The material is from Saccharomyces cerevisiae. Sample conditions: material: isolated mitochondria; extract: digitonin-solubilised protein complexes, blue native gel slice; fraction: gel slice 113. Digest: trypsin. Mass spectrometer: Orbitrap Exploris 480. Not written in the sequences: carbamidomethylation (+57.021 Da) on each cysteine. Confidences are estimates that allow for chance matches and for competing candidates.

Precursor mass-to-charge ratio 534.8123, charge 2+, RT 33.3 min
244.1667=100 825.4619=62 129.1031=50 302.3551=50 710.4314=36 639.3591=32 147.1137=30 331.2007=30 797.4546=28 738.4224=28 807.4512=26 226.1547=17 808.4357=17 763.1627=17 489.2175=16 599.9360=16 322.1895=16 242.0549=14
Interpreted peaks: y1 at 147.1137, y2 at 244.1667, y3 at 331.2007, b6 at 639.3591, b7 at 738.4224, b8 at 825.4619, y1-18 at 129.1031, y2-18 at 226.1547, y7-18 at 710.4314, y8-18 at 797.4546, b8-18 at 807.4512, b8-17 at 808.4357
Potential peptides:
  RPSANLVSPK [90%]
Modifications: none
Mass error: +1.2 ppm
Explained intensity: 78%
Bond coverage: 4 of 9
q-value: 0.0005
Source protein: Vacuolar cation-transporting ATPase YPK9 (YPK9, Q12697)
Protein positions: 1300-1309
Taxon: Saccharomyces cerevisiae
Observed mass: 1067.610 Da
Stretches of unproven order: R1-L6